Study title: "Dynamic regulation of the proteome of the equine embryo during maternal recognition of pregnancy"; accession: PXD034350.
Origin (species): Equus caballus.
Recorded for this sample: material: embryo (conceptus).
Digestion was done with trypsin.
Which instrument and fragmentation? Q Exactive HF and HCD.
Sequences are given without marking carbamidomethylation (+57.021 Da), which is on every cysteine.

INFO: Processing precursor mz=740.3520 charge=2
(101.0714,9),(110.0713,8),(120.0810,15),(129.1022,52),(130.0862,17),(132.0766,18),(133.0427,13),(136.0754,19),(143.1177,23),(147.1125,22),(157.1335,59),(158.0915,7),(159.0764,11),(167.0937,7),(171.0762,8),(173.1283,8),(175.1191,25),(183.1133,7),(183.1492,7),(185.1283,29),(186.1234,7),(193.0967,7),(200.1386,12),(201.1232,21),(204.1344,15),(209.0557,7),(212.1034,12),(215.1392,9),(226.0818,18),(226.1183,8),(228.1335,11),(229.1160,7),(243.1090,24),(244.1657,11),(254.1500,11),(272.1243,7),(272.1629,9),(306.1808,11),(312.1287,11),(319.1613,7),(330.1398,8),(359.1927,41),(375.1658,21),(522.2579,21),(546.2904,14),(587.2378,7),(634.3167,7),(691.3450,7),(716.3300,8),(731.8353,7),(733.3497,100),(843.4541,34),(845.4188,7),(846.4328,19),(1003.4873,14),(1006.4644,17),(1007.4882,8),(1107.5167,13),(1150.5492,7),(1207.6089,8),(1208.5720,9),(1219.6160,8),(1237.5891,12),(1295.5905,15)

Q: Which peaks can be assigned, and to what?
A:
mz,ion
147.1125,y1
359.1927,y3
522.2579,y4
733.3497,y6
846.4328,y7
1006.4644,y8
1107.5167,y9
1208.5720,y10
1295.5905,y11
185.1283,b2
272.1629,b3
129.1022,y1-H2O
130.0862,y1-NH3
716.3300,y6-NH3
254.1500,b3-H2O
157.1335,a2
244.1657,a3
173.1283,internal IS-CO
183.1133,internal IS-H2O
201.1232,internal IS
212.1034,internal PN
375.1658,internal PNY
133.0427,C(cam) immonium
136.0754,Y immonium

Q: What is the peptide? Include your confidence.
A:
1. AISTTCIPNYPDK: 90%

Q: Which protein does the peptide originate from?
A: Phosducin-like protein 3 (PDCL3, A0A3Q2GUB0), residues 164 to 176.